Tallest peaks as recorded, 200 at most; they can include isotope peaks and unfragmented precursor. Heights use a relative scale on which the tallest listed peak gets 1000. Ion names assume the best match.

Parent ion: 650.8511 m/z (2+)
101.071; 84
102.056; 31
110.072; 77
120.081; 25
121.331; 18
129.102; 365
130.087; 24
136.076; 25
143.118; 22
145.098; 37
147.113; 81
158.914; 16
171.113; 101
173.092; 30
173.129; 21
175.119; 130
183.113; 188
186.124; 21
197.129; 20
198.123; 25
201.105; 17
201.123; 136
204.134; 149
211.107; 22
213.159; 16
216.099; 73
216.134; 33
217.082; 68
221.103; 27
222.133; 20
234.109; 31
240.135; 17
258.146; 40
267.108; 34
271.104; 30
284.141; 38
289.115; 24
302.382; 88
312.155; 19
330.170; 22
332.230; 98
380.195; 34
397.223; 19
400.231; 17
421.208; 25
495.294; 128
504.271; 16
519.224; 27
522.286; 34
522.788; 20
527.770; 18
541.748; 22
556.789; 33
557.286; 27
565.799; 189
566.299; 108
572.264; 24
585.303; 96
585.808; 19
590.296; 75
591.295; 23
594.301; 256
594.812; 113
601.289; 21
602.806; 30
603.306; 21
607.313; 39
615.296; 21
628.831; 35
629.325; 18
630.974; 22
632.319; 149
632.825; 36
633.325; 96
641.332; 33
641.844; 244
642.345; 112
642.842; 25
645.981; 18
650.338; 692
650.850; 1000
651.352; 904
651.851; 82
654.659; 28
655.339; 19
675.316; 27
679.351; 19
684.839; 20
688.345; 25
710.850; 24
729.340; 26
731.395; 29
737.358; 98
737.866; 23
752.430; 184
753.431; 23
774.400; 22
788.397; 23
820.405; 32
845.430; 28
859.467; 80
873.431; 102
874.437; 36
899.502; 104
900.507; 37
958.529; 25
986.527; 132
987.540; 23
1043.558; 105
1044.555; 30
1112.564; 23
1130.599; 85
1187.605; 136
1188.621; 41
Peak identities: y1 +K 147.113, y2 +G 204.134, y3 +K 332.230, y4 +Y 495.294, y7 +GTV 752.430, y8 +F 899.502, y9 +S 986.527, y10 +G 1043.558, y10++ 522.286, y11 +S 1130.599, y11++ 565.799, y12 +G 1187.605, y12++ 594.301, b2 +IG 171.113, b3 +S 258.146, y1-H2O 129.102, y1-NH3 130.087, y2-H2O 186.124, y11-H2O 1112.564, y11-H2O++ 556.789, y12-H2O++ 585.303, b3-H2O 240.135, b9-H2O 788.397, a2 143.118, precursor-H2O++ 641.844, precursor++ 650.850, internal TV-CO 173.129, internal TV-H2O 183.113, internal TV 201.123, internal GSGS 289.115, internal GTVY 421.208, Imm-F 120.081, Imm-Y 136.076, y10++ 13C 522.788, y11-H2O++ 13C 557.286, y11++ 13C 566.299, y12-H2O++ 13C 585.808, precursor-H2O++ 13C 642.345, precursor-H2O++ 13C2 642.842, precursor++ 13C 651.352, precursor++ 13C2 651.851, y7 13C 753.431, y8 13C 900.507, y10 13C 1044.555
Candidates, best first: {"IGSGSFGTVYKGK": 0.99}
Modified residues: none
Calculated mass: 1299.6823 Da
Error: +4.1 ppm
Explained intensity: 62%
Cleavages seen: 10 of 12
Neutral mass: 1299.688 Da
Residues the ladder does not order: G7-V9

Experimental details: The sample originates from Homo sapiens. Recorded for this sample: material: cultured breast cancer cells. The digestion used trypsin. Precursors were fragmented using HCD.